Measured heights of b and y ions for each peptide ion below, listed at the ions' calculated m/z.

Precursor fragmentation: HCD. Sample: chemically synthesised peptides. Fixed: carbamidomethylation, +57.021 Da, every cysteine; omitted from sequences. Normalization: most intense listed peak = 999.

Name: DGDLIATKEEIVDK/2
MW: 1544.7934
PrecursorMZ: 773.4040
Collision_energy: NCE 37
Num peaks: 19
147.113 160 y1
173.056 140 b2
262.140 280 y2
288.083 999 b3
361.208 110 y3
401.167 260 b4
474.292 80 y4
481.264 20 y8^2
514.251 60 b5
516.782 20 y9^2
573.324 20 y10^2
603.335 90 y5
732.377 130 y6
860.472 80 y7
943.473 20 b9
961.520 130 y8
1032.557 290 y9
1072.516 80 b10
1145.641 70 y10

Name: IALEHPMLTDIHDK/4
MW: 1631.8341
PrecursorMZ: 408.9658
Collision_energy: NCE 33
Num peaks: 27
147.113 160 y1
185.128 450 b2
200.103 130 y3^2
256.645 250 y4^2
262.140 450 y2
298.213 20 b3
314.158 40 y5^2
357.183 30 y9^3
364.682 70 y6^2
399.199 999 y3
402.869 10 y10^3
421.224 30 y7^2
486.745 20 y8^2
507.257 10 y13^3
512.283 529 y4
535.271 210 y9^2
564.314 20 b5
603.800 110 y10^2
627.310 410 y5
668.322 50 y11^2
724.864 70 y12^2
728.357 539 y6
792.407 100 b7
841.441 290 y7
972.482 170 y8
1069.535 639 y9
1121.566 20 b10

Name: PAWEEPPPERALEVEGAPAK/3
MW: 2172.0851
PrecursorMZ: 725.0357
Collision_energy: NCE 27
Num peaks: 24
147.113 30 y1
169.097 170 b2
218.150 10 y2
315.203 120 y3
355.176 100 b3
443.261 40 y5
484.219 130 b4
572.304 10 y6
613.262 240 b5
671.372 30 y7
683.870 20 y13^2
687.346 10 b12^2
710.314 30 b6
732.396 80 y14^2
751.867 20 b13^2
780.923 999 y15^2
800.415 20 y8
801.402 20 b14^2
845.444 200 y16^2
894.434 10 b16^2
909.965 220 y17^2
929.952 10 b17^2
1003.005 280 y18^2
1038.523 120 y19^2

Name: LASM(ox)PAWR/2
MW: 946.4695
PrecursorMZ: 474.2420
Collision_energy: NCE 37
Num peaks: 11
175.119 150 y1
185.128 180 b2
265.148 70 y4^2
272.160 70 b3
338.665 20 y5^2
361.198 50 y2
432.235 50 y3
529.288 999 y4
676.324 40 y5
763.356 100 y6
834.393 50 y7

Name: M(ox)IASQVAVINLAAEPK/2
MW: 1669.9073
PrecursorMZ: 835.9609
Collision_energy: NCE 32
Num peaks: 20
147.113 60 y1
244.166 559 y2
261.127 859 b2
332.164 999 b3
373.208 70 y3
419.196 120 b4
444.245 190 y4
515.282 160 y5
547.254 130 b5
628.366 120 y6
646.323 120 b6
717.360 50 b7
742.409 300 y7
855.493 460 y8
954.562 360 y9
1025.599 939 y10
1124.667 519 y11
1252.726 220 y12
1339.758 500 y13
1410.795 350 y14

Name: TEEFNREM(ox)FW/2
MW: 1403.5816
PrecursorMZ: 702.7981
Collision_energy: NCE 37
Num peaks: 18
205.097 500 y1
231.098 999 b2
352.166 270 y2
360.140 220 b3
389.180 10 b6^2
453.701 40 b7^2
499.201 10 y3
507.209 20 b4
527.219 10 b8^2
777.353 150 b6
784.345 50 y5
898.388 120 y6
906.395 280 b7
1045.456 140 y7
1053.431 150 b8
1174.499 160 y8
1200.499 20 b9
1303.541 20 y9

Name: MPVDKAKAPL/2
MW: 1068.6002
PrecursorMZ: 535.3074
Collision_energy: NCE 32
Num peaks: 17
229.101 90 b2
229.155 989 y2
300.192 120 y3
328.169 160 b3
371.727 20 y7^2
421.261 60 y8^2
428.287 50 y4
443.196 70 b4
469.787 999 y9^2
499.324 70 y5
571.291 50 b5
627.419 100 y6
642.328 110 b6
742.446 220 y7
770.423 80 b7
841.460 310 b8
938.567 160 y9

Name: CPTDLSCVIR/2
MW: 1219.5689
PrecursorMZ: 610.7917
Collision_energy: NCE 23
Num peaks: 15
175.119 200 y1
258.091 330 b2
288.203 160 y2
359.138 280 b3
474.165 270 b4
482.250 220 y8^2
530.776 769 y9^2
547.302 280 y4
587.249 270 b5
634.334 999 y5
747.418 519 y6
862.445 460 y7
963.493 699 y8
1046.464 70 b9
1060.546 80 y9

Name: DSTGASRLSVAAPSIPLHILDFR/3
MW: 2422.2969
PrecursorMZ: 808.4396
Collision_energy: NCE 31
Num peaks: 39
175.119 30 y1
203.066 20 b2
322.187 789 y2
400.724 190 y6^2
437.214 30 y3
438.215 20 b9^2
457.266 40 y7^2
487.749 20 b10^2
505.793 360 y8^2
523.267 90 b11^2
550.298 120 y4
558.786 60 b12^2
562.335 40 y9^2
607.312 20 b13^2
654.377 130 y11^2
663.382 150 y5
675.306 20 b7
689.896 20 y12^2
788.390 20 b8
800.441 180 y6
875.422 60 b9
880.968 60 b18^2
913.525 80 y7
937.510 30 b19^2
974.490 90 b10
994.052 20 b20^2
1010.578 999 y8
1045.527 180 b11
1051.566 150 b21^2
1060.602 20 y20^2
1111.126 10 y21^2
1116.564 490 b12
1123.662 30 y9
1210.694 50 y10
1300.649 120 b14
1307.747 140 y11
1378.784 10 y12
1413.733 200 b15
1623.870 40 b17

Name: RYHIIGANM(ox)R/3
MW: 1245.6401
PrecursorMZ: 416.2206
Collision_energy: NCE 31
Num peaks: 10
175.119 40 y1
229.119 120 b3^2
285.661 60 b4^2
320.172 60 b2
436.197 20 y3
457.231 999 b3
507.234 30 y4
564.256 330 y5
570.315 280 b4
677.340 130 y6

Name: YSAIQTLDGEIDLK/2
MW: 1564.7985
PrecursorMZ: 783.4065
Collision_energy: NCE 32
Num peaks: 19
147.113 176 y1
251.103 333 b2
260.197 490 y2
322.140 862 b3
375.224 372 y3
435.224 176 b4
488.308 294 y4
563.282 39 b5
566.298 39 y10^2
617.350 59 y5
664.330 39 b6
674.372 666 y6
789.399 588 y7
902.483 490 y8
1003.531 999 y9
1131.589 490 y10
1244.673 196 y11
1315.710 98 y12
1402.742 59 y13